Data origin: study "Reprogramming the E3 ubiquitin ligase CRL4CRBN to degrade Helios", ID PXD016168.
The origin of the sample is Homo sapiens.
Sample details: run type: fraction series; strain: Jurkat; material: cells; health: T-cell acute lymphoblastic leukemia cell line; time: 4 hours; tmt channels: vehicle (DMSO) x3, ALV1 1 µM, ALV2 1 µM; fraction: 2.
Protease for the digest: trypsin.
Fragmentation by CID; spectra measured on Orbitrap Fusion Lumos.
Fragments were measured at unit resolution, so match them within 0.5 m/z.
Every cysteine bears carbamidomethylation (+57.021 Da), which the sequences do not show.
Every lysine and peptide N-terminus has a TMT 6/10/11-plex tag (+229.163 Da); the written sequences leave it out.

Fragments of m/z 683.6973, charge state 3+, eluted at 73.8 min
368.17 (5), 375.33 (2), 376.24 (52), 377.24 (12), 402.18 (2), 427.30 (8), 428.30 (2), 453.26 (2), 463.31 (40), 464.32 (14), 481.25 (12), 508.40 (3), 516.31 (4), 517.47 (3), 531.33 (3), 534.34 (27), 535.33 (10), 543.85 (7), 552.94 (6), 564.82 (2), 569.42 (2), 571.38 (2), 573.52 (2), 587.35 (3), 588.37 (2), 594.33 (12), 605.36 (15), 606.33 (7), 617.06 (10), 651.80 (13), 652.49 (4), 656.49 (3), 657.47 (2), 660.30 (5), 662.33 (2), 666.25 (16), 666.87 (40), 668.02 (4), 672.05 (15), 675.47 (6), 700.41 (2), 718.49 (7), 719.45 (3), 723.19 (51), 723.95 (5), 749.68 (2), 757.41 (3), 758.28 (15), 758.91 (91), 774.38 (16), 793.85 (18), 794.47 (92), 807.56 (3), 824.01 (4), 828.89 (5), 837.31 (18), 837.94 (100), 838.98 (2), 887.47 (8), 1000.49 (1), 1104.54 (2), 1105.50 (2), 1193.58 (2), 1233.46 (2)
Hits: {"EEEGEETAQVLAASK": "secure"}
Mods: only the fixed ones; Calculated monoisotopic mass: 2048.0679 Da; Mass error: +1.0 ppm; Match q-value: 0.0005; From protein: Ubiquitin carboxyl-terminal hydrolase MINDY-2 (MINDY2, Q8NBR6); Residues: 220-234; Organism: Homo sapiens; Precursor neutral mass: 2048.070 Da
Assignments: y1 = 376.24; y1 isotope = 377.24; y2 = 463.31; y2 isotope = 464.32; y3-18 = 516.31; y3 = 534.34; y3 isotope = 535.33; b8-18^2+ = 543.85; b8^2+ = 552.94; y4-18 = 587.35; y4 = 605.36; y4 isotope = 606.33; b9^2+ = 617.06; b10^2+ = 666.25; y5 = 718.49; y5 isotope = 719.45; b11^2+ = 723.19; b12^2+ = 758.28; b13^2+ = 793.85; b8 = 1104.54